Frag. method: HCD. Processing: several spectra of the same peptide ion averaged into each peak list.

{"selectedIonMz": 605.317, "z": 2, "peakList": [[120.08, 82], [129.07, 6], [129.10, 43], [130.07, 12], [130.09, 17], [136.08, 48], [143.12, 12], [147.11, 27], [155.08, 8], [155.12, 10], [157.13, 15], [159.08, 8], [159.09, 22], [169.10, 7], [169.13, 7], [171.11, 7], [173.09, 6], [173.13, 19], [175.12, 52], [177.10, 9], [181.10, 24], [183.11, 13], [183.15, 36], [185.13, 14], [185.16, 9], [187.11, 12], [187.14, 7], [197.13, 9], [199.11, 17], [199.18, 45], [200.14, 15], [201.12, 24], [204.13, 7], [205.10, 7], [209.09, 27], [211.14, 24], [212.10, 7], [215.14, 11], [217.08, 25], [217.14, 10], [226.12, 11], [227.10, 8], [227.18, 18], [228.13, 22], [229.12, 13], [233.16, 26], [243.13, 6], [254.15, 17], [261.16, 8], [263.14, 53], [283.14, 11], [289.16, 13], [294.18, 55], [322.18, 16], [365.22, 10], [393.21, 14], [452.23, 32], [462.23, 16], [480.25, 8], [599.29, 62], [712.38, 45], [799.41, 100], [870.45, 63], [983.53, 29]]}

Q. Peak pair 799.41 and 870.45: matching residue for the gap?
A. The distance between the peaks is 71.04, which fits the residue mass of alanine (A), 71.04.

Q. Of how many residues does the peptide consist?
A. 10 amino acid residues.

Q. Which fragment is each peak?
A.
* 175.12 = y1
* 289.16 = y2
* 452.23 = y3
* 599.29 = y4
* 712.38 = y5
* 799.41 = y6
* 870.45 = y7
* 983.53 = y8
* 227.10 = b2
* 209.09 = b2-H2O
* 322.18 = b3-H2O
* 393.21 = b4-H2O
* 480.25 = b5-H2O
* 199.11 = a2
* 157.13 = internal LA-CO
* 159.08 = internal AS
* 173.13 = internal SL-CO
* 183.11 = internal SL-H2O
* 183.15 = internal PL-CO
* 185.13 = internal LA
* 201.12 = internal SL
* 211.14 = internal PL
* 233.16 = internal LF-CO
* 261.16 = internal LF
* 120.08 = imm. F
* 136.08 = imm. Y

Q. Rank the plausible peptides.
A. EPLASLFYNR
Probability: 99%